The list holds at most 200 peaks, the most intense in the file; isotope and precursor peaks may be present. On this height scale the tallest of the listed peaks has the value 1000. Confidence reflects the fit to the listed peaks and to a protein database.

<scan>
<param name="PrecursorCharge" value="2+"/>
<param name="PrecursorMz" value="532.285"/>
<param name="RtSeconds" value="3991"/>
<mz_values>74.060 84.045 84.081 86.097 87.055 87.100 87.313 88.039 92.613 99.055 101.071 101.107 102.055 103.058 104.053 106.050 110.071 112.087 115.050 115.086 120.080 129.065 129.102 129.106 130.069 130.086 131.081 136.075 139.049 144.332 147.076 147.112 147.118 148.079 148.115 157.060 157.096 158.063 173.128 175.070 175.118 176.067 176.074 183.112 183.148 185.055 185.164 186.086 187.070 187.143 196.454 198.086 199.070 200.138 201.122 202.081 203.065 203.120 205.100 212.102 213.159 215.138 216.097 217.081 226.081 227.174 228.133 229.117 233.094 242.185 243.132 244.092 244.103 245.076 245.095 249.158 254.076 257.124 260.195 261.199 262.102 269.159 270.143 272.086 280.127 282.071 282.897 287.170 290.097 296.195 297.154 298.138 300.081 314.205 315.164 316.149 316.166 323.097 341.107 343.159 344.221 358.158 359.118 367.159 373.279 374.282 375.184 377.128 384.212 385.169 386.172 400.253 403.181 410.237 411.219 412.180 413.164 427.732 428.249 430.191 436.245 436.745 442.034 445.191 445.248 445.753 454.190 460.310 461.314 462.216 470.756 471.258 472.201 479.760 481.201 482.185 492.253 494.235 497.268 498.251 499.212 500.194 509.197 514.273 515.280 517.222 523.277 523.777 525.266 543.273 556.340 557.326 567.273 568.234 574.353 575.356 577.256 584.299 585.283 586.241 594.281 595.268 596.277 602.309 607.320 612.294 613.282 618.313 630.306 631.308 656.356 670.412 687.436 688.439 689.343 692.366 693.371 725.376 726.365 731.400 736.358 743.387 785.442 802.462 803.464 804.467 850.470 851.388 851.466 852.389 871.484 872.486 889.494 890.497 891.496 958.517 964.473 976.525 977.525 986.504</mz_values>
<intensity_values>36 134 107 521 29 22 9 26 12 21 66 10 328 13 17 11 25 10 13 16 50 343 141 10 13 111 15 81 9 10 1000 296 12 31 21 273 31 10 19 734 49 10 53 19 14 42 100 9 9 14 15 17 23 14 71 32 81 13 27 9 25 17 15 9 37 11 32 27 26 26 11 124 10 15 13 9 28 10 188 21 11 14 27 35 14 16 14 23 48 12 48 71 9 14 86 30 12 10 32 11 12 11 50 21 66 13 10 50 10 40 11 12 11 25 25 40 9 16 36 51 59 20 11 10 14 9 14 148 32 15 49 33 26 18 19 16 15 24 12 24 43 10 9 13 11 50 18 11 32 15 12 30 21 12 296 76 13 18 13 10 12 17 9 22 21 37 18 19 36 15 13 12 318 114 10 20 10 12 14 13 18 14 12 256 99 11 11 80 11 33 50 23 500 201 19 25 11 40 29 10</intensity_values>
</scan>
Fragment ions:
y1 +K 147.112
y2 +L 260.195
y3 +L 373.279
y4 +S 460.310
y5 +N 574.353
y6 +L 687.436
y6++ 344.221
y7 +D 802.462
y8 +S 889.494
y8++ 445.248
y9 +S 976.525
b2 +SS 175.070
b3 +S 262.102
b4 +D 377.128
y1-H2O 129.102
y1-NH3 130.086
y2-H2O 242.185
y5-H2O 556.340
y5-NH3 557.326
y6-NH3 670.412
y7-NH3 785.442
y8-H2O 871.484
y8-H2O++ 436.245
y9-H2O 958.517
y9-H2O++ 479.760
b2-H2O 157.060
b3-H2O 244.092
b4-H2O 359.118
b5-H2O 472.201
b6-H2O 586.241
a2 147.076
parent-H2O++ 523.277
int(SL-CO) 173.128
int(SL-H2O) 183.112
int(SD-H2O) 185.055
int(LN-CO) 200.138
int(SL) 201.122
int(NS) 202.081
int(SD) 203.065
int(LL) 227.174
int(LN) 228.133
int(DL) 229.117
int(SSD-H2O) 272.086
int(SSD) 290.097
int(SLL-H2O) 296.195
int(LNS-H2O) 297.154
int(SDL-H2O) 298.138
int(SLL) 314.205
int(LNS) 315.164
int(SDL) 316.149
int(DLN) 343.159
int(SSDL) 403.181
int(LNSL) 428.249
int(SDLN) 430.191
K-NH3 immonium 84.081
L/I immonium 86.097
N immonium 87.055
D immonium 88.039
K immonium 101.107
L/I immonium iso1 87.100
a2 iso1 148.079
y1 iso1 148.115
b2-H2O iso1 158.063
b2 iso1 176.074
b3-H2O iso1 245.095
y2 iso1 261.199
int(LNS) iso1 316.166
y3 iso1 374.282
y8-H2O++ iso1 436.745
y8++ iso1 445.753
y4 iso1 461.314
parent-H2O++ iso1 523.777
y5 iso1 575.356
y6 iso1 688.439
y7 iso1 803.464
y7 iso2 804.467
y8-H2O iso1 872.486
y8 iso1 890.497
y8 iso2 891.496
y9 iso1 977.525
Best match: SSSDLNSLLK
Est. probability: 0.99
Competing matches: n/a
Calculated monoisotopic mass: 1062.5557 Da; Matched intensity: 70%; Source protein: Envoplakin a (evpla, A0A671YGU6); Protein positions: 883-892; Organism: Sparus aurata

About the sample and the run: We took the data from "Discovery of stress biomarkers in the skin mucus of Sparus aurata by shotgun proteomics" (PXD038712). In terms of species, the sample is from Sparus aurata. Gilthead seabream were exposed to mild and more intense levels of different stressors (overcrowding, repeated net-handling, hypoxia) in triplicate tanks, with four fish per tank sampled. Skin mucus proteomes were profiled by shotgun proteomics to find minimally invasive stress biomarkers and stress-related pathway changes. Experimental condition: material: skin mucus; treatment: hypoxia. The peptides result from digestion with trypsin. The instrument was Q Exactive.